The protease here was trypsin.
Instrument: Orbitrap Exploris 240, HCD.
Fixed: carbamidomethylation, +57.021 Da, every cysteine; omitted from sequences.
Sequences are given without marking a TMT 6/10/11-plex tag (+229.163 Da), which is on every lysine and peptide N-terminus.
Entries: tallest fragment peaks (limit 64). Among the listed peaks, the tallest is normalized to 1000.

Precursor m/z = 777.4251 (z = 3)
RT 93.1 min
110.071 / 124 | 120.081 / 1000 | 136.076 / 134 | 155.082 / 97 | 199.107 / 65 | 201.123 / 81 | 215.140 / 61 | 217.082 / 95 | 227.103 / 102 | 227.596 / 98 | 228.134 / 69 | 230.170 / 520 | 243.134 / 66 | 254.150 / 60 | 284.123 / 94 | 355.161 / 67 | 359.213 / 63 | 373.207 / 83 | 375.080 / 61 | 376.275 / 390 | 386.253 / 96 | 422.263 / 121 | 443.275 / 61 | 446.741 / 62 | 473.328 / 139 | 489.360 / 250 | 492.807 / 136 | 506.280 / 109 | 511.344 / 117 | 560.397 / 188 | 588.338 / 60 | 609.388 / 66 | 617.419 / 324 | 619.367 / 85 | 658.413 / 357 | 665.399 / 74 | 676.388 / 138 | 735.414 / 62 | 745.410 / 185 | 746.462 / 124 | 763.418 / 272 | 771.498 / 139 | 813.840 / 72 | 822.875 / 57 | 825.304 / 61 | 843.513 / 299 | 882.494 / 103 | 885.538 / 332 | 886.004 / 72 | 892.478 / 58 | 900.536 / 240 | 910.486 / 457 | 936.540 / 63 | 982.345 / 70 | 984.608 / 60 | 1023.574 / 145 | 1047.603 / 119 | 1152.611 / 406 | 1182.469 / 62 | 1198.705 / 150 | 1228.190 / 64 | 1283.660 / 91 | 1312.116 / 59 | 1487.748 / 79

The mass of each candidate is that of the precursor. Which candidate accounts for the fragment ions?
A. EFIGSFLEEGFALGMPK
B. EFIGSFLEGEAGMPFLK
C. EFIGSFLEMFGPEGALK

Best fit: C
Matched fragment ions of the b and y series: 10 for A, 10 for B and 19 for C.

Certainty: very high
Assignments: 120.08 (immonium F) | 155.08 (internal GP) | 199.11 (internal PE-CO) | 215.14 (internal LE-CO) | 227.10 (internal PE) | 230.17 (cleaved tag) | 243.13 (internal LE) | 284.12 (internal GPE) | 355.16 (internal PEGA) | 359.21 (b1) | 376.28 (y1) | 422.26 (y6^2+) | 489.36 (y2) | 506.28 (b2) | 560.40 (y3) | 617.42 (y4) | 619.37 (b3) | 676.39 (b4) | 745.41 (b5-H2O) | 746.46 (y5) | 763.42 (b5) | 843.51 (y6) | 882.49 (a6) | 892.48 (b6-H2O) | 900.54 (y7) | 910.49 (b6) | 1023.57 (b7) | 1047.60 (y8) | 1152.61 (b8) | 1283.66 (b9) | 1487.75 (b11)